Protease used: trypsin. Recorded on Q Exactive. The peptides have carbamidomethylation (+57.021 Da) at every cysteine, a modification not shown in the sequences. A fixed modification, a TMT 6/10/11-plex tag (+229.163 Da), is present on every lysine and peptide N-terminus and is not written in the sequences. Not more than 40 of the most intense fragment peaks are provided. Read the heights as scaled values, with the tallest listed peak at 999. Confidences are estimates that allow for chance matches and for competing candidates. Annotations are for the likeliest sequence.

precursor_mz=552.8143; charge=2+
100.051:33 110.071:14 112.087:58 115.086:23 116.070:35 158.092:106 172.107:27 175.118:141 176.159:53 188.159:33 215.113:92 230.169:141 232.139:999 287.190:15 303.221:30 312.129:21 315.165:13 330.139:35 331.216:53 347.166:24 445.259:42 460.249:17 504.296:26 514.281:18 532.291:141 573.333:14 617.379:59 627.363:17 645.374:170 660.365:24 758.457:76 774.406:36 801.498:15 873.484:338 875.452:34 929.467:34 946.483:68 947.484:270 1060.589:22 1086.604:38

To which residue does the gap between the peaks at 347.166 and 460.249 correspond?
Here the gap is 113.083, a match for leucine or isoleucine (L/I) with its residue mass of 113.084.

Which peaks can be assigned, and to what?
112.087: imm(R-17)
158.092: y1-17
175.118: y1
215.113: y2-17
230.169: intact tag
232.139: y2
303.221: a1
315.165: internal NSL
330.139: y3-17
331.216: b1
347.166: y3
445.259: b2
460.249: y4
504.296: a3
514.281: b3-18
532.291: b3
573.333: y5
617.379: a4
627.363: b4-18
645.374: b4
660.365: y6
758.457: b5
774.406: y7
873.484: b6

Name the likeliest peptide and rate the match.
TNSLLDGR
Est. probability: 99%
Other possibilities: none close